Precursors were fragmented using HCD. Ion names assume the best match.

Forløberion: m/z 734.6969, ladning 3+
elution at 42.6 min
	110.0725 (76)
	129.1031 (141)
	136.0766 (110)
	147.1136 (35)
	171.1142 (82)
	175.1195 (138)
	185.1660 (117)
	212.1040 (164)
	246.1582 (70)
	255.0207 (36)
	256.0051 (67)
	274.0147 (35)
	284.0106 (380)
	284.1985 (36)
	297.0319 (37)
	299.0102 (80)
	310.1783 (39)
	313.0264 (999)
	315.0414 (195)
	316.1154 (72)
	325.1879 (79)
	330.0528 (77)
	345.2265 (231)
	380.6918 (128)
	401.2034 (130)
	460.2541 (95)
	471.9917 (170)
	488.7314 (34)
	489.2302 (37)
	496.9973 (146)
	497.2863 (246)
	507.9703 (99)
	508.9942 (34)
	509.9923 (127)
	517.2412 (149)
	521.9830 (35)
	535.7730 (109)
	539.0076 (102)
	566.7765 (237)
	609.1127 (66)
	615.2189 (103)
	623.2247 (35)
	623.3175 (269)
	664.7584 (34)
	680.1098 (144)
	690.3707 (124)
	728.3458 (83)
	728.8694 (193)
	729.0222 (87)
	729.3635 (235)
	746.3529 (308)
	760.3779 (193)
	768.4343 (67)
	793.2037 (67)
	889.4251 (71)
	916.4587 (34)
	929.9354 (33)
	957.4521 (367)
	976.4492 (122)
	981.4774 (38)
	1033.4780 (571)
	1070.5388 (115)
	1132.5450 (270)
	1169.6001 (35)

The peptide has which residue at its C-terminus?
R, that is, arginine.

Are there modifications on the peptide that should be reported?
Yes, the peptide has acetylation on the N-terminus.

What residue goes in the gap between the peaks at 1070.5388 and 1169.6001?
The gap comes to 99.0613. The residue that fits is valine (V), residue mass 99.0684.

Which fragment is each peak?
{"y9+": 1033.4780, "b8+": 957.4521, "b6+": 746.3529, "y10+": 1132.5450, "y5+": 623.3175, "y10++": 566.7765, "y3+": 345.2265, "y6+": 760.3779, "y13++": 728.8694, "int. PN": 212.1040, "y9++": 517.2412, "y1+": 175.1195, "y6++": 380.6918, "y8+": 976.4492, "b9+": 1070.5388, "imm. Y": 136.0766, "b9++": 535.7730, "y4+": 460.2541, "precursor-NH3+++": 729.0222, "b6-H2O+": 728.3458, "int. VA": 171.1142, "int. PNI": 325.1879, "imm. H": 110.0725, "y7+": 889.4251, "y2+": 246.1582, "y8++ M+1": 489.2302, "b10+": 1169.6001, "y8++": 488.7314}

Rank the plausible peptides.
[Acetyl]-TSRIMDPNIVGSEHYDVAR (confidence 99%)

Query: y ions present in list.
y1, y2, y3, y4, y5, y6, y7, y8, y9, y10 and y13.

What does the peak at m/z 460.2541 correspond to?
Assignment for m/z 460.2541: y4+, i.e. the last 4 residues (DVAR), charge 1+.

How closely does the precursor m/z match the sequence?
Error +7.0 ppm vs. calculated m/z 734.6918.

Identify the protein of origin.
ATP synthase F(1) complex subunit beta, mitochondrial (ATP5F1B, P06576), residues 404 to 422.